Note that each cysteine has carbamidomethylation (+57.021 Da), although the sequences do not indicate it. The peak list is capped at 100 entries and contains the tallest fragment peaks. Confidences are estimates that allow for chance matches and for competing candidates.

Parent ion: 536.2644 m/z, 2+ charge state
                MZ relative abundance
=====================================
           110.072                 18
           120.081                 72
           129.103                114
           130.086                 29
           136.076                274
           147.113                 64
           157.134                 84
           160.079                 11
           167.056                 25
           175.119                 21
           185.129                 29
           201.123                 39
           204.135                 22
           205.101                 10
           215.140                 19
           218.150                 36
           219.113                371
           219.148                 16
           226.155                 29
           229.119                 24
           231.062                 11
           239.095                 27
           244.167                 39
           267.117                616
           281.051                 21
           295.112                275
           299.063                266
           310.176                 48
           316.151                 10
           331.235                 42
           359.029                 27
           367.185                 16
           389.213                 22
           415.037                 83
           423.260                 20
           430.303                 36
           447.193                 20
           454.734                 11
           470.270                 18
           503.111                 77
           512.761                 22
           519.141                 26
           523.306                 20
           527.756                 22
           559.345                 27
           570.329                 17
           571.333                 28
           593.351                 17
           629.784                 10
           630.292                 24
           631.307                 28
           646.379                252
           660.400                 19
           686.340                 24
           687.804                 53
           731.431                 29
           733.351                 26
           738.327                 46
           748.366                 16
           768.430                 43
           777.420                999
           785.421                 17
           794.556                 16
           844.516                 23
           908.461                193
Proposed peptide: YMMSEVLAK
Reliability: 99%
PTMs: none
Precursor mass error: +0.2 ppm
Protein match: Signal-transducing adaptor protein 2 (STAP2, Q9UGK3)
Position in protein: 133-141
Species: Homo sapiens
Precursor neutral mass: 1070.514 Da
Order not shown by the fragments: none
Explained peaks: 147.113 [y1] | 218.150 [y2] | 331.235 [y3] | 430.303 [y4] | 559.345 [y5] | 646.379 [y6] | 777.420 [y7] | 389.213 [y7^2+] | 908.461 [y8] | 454.734 [y8^2+] | 295.112 [b2] | 129.103 [y1-H2O] | 130.086 [y1-NH3] | 201.123 [y2-NH3] | 267.117 [a2] | 527.756 [parent-NH3^2+] | 157.134 [int. LA-CO] | 185.129 [int. LA] | 229.119 [int. EV] | 316.151 [int. SEV] | 447.193 [int. MSEV] | 136.076 [Y immonium]

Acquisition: This one is from Homo sapiens. Frag. method: HCD.